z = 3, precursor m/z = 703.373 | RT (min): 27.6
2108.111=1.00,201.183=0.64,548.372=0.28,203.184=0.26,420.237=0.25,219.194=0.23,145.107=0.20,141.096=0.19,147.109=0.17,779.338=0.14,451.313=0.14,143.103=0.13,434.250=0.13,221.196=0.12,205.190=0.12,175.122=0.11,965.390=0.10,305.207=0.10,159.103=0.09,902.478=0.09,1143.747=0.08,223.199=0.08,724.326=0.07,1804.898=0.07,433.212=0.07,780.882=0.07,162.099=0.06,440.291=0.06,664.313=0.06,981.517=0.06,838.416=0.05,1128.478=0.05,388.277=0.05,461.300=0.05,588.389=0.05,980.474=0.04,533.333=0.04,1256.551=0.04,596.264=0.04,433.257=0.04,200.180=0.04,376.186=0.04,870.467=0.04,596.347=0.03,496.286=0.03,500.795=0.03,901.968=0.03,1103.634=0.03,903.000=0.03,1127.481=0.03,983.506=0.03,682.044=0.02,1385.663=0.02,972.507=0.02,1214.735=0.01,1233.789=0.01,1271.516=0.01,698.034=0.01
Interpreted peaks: 451.313 is y1, 548.372 is y2, 1143.747 is y4, 420.237 is b1, 664.313 is b3, 779.338 is b4, 965.390 is b6, 1128.478 is b7, 780.882 is b8++
Putative peptide: [+304.2054]-DEDDADYK[+304.2054]PK[+304.2054] - 90%
Formula: C71[13C]21H146N21[15N]3O31 | Backbone bonds with an ion: 7 of 9 | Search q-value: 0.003 | Species: Homo sapiens | Observed mass: 2107.097 Da | Residues whose order the peaks leave open: E2-D3, A5-D6

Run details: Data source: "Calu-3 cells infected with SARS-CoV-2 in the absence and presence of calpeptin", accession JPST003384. The sample originates from Homo sapiens. Conditions of this sample: strain: Calu-3; material: cells. The sample was digested using trypsin. Instrument for these spectra: TripleTOF 5600.